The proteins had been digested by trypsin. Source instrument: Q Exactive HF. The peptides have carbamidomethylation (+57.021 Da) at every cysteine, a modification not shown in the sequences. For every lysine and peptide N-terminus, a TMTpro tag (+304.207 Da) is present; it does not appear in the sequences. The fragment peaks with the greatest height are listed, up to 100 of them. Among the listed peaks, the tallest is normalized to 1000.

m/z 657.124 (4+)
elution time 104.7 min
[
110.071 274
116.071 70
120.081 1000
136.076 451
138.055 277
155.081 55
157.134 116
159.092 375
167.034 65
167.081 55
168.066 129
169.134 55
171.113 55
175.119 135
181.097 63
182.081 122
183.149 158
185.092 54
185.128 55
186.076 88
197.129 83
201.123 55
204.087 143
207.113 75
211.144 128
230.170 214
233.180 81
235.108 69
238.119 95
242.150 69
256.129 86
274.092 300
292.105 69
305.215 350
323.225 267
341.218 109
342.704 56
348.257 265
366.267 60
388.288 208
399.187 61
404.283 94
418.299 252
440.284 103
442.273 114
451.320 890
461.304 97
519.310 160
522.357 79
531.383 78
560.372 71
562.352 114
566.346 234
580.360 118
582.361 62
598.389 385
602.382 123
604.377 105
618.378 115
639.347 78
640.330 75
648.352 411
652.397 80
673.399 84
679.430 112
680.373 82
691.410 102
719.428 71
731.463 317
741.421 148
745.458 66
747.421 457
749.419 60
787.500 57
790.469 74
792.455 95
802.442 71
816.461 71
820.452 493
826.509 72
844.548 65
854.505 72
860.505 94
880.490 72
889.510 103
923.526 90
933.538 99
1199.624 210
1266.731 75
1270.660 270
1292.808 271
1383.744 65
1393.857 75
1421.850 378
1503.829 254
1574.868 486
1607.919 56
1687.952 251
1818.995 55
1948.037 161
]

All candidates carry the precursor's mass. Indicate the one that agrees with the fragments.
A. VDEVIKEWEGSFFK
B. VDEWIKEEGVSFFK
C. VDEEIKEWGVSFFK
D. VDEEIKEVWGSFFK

(A)
Matches among the b and y ions: 12 for A, 6 for B, 6 for C and 7 for D.

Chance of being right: 99%
Explained peaks:
m/z 120.08: imm(F)
m/z 451.32: y1
m/z 747.42: b4
m/z 648.35: b3
m/z 598.39: y2
m/z 1421.85: b7
m/z 159.09: imm(W)
m/z 305.22: whole tag
m/z 1292.81: b6
m/z 519.31: b2
m/z 889.51: y5
m/z 860.51: b5
m/z 404.28: b1
m/z 1393.86: a7
m/z 719.43: a4
m/z 745.46: y3
m/z 1607.92: b8